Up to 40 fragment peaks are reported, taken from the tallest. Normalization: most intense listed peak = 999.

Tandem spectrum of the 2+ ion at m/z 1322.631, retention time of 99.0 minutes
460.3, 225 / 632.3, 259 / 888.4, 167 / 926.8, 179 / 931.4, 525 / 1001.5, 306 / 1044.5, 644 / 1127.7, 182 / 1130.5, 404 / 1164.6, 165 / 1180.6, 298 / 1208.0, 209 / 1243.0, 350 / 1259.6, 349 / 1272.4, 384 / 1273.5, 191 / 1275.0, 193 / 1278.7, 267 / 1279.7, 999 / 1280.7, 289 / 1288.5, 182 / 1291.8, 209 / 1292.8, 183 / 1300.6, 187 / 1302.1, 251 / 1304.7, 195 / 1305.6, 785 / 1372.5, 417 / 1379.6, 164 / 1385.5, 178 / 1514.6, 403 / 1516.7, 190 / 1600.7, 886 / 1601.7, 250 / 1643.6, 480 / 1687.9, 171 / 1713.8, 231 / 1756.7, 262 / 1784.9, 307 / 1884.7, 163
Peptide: (tmt)-DTGEC(nem)AIC(nem)LEELQQGDTIAR
Confidence: 0.99
Competing matches: nothing close
Theoretical neutral mass: 2643.2359 Da
Explained intensity: 55%
Cleavages seen: 10 of 19
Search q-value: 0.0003
From protein: E3 ubiquitin-protein ligase ZNRF2 (Znrf2, Q71FD5)
Protein's organism: Mus musculus
Observed mass: 2643.247 Da
Stretches of unproven order: D1-C5, Q14-D16, T17-R20
Ion assignments:
  460.3 y4
  888.4 y8
  1001.5 y9
  1130.5 y10
  1259.6 y11
  1372.5 y12
  1600.7 y13
  1713.8 y14
  1784.9 y15
  931.4 b6
  1044.5 b7
  1272.4 b8
  1385.5 b9
  1514.6 b10
  1643.6 b11
  1756.7 b12
  1884.7 b13
  632.3 y6 or b4
  1273.5 b8 M+1
  1601.7 y13 M+1

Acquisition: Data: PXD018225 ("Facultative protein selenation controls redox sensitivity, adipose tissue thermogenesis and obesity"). Taxonomy: Mus musculus. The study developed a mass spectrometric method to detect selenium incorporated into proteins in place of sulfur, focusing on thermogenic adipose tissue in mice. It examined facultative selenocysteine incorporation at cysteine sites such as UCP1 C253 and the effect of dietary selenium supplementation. Peptides were produced with trypsin as the protease. Acquisition details: instrument LTQ Orbitrap Velos, fragmentation CID. Fragments were measured at unit resolution, so match them within 0.5 m/z.